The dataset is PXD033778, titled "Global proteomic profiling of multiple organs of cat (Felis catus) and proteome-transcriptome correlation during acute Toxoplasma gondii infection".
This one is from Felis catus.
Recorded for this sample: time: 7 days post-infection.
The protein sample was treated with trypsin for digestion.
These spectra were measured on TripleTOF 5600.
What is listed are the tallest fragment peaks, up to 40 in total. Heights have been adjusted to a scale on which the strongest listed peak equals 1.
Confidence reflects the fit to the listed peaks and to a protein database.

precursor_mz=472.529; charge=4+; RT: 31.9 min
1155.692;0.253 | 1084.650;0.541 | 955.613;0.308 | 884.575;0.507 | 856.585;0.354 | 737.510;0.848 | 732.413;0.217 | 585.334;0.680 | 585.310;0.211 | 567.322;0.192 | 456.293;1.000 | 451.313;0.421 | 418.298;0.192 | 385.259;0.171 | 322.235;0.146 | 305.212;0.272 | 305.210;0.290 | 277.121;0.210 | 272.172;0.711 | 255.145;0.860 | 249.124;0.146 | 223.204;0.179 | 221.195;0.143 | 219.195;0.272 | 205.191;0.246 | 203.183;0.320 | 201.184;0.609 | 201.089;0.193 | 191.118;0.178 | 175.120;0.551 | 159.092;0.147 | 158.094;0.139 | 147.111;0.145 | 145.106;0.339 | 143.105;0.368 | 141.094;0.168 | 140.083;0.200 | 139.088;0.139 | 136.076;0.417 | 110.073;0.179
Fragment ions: 175.120 [y1 +R], 272.172 [y2 +P], 385.259 [y3 +I], 456.293 [y4 +A], 585.334 [y5 +E], 732.413 [y6 +F], 737.510 [b1 +[iTRAQ8plex]-K[iTRAQ8plex]], 884.575 [b2 +F], 955.613 [b3 +A], 1084.650 [b4 +E], 1155.692 [b5 +A], 158.094 [y1-NH3], 255.145 [y2-NH3], 567.322 [y5-H2O], 856.585 [a2], 305.212 [cleaved tag]
Putative peptide: [iTRAQ8plex]-K[iTRAQ8plex]FAEAFEAIPR (firm)
Modifications: an iTRAQ 8-plex tag on the N-terminus and an iTRAQ 8-plex tag on K1 | Formula: C74[13C]14H139N21[15N]2O22 | Cleavages seen: 10 of 10 | Protein: T-complex protein 1 subunit theta (CCT8, A0ABI7Y1X6) | Species: Felis catus | Neutral mass: 1886.087 Da